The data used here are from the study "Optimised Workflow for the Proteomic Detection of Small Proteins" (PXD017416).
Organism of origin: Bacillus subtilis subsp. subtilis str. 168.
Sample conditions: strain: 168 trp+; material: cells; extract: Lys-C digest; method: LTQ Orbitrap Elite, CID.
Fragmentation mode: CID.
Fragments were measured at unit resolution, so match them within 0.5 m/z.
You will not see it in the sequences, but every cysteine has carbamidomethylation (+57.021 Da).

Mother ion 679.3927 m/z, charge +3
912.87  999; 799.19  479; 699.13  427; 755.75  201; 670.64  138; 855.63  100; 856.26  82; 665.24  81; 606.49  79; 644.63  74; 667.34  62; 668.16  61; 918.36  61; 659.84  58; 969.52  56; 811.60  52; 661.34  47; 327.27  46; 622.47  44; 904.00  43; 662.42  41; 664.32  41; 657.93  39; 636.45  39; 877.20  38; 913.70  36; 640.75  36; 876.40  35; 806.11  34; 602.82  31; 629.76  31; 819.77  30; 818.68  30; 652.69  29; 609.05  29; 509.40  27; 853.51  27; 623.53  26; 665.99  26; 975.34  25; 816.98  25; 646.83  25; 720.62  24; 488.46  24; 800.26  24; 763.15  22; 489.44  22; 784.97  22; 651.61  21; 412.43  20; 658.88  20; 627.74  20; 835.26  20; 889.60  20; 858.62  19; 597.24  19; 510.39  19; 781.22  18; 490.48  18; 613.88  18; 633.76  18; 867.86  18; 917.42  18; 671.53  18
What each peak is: y12++ (670.64) | y13++ (699.13) | y14++ (755.75) | y15++ (799.19) | y16++ (855.63) | y17++ (912.87) | b3+ (327.27) | b9+ (811.60) | b16++ (853.51)
Rank 1: VINLSLGGGYSRVLEFALK
Confidence in the match: secure, 99%
Mods: none; Share of listed intensity explained: 57%; Bonds covered: 8 of 18; Protein match: Cell wall-associated protease (wprA, P54423); Taxon: Bacillus subtilis; Precursor neutral mass: 2035.156 Da